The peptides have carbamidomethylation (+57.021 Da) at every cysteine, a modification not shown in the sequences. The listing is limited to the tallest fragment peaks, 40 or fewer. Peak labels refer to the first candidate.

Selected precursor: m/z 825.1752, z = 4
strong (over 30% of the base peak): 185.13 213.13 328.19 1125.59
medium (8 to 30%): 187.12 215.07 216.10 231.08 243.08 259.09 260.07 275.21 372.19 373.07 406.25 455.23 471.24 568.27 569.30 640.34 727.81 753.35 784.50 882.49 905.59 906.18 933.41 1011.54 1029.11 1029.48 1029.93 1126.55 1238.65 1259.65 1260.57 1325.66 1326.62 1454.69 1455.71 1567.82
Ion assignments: 185.13: a2+; 213.13: b2+; 328.19: b3+; 1125.59: y9+; 1325.66: y11+; 1455.71: y12+ 13C; 1454.69: y12+; 569.30: y4+; 1326.62: y11+ 13C; 1126.55: y9+ 13C; 640.34: y5+; 784.50: y13++; 1011.54: y8+; 882.49: y7+; 753.35: y6+; 406.25: y3+; 471.24: b4+; 1567.82: y13+; 1029.48: y26+++; 727.81: y12++; 275.21: y2+; 1238.65: y10+
Best hit: VLDE[+14.0157]LTLSKTDLEMQIESLNEELAYMKK, 75% / VLD[+14.0157]ELTLSKTDLEMQIESLNEELAYMKK, 5%
Too few site-determining ions to place the modification firmly.
Protein match: Keratin, type I cytoskeletal 13 (KRT13, P13646) | Residues: 214-241 | Taxon: Homo sapiens

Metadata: The biological source of the sample is Homo sapiens. The sample: material: cervical cytology cells (ThinPrep liquid-based sample); method: Orbitrap Fusion Lumos, DDA. Proteins were cut into peptides with trypsin. Fragment masses are of low resolution, good to about 0.5 m/z.